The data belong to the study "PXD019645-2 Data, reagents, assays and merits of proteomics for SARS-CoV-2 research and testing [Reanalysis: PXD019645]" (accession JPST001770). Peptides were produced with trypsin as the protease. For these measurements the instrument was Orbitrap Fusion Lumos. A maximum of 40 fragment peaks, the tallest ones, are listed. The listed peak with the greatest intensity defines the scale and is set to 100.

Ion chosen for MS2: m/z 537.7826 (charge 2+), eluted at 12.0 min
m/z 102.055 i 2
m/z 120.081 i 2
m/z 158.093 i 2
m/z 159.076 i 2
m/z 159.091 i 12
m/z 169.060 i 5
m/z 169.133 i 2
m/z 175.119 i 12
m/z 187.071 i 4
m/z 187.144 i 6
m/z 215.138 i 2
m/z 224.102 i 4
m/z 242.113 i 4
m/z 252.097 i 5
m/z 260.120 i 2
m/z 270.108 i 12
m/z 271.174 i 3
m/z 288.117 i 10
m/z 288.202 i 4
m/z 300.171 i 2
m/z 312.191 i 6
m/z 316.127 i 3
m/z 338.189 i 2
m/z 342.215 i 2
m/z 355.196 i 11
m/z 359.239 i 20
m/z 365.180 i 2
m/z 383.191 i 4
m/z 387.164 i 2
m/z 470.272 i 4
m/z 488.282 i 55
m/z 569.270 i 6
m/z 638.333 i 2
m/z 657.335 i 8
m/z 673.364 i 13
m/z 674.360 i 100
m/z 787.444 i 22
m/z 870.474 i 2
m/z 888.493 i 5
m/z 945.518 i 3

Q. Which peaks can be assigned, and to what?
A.
102.06: a1+
158.09: y1-NH3+
159.08: a2+
159.09: W immonium
169.06: b2-H2O+
175.12: y1+
187.07: b2+
187.14: int(TL-CO)
215.14: int(TL)
260.12: a3+
270.11: b3-H2O+
271.17: y2-NH3+
288.12: b3+
288.20: y2+
300.17: int(LW)
316.13: int(WE)
342.22: y3-NH3+
359.24: y3+
383.19: b4-H2O+
387.16: int(WEA)
470.27: y4-H2O+
488.28: y4+
569.27: b5-H2O+
657.34: y5-NH3+
674.36: y5+
787.44: y6+
870.47: y7-H2O+
888.49: y7+
945.52: y8+

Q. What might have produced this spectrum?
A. EGTLWEALR
How sure: 99%

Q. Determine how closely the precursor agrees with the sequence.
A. Taking 537.7826 as the calculated m/z, the error equals +0.1 ppm.

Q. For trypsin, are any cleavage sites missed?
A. No site was missed.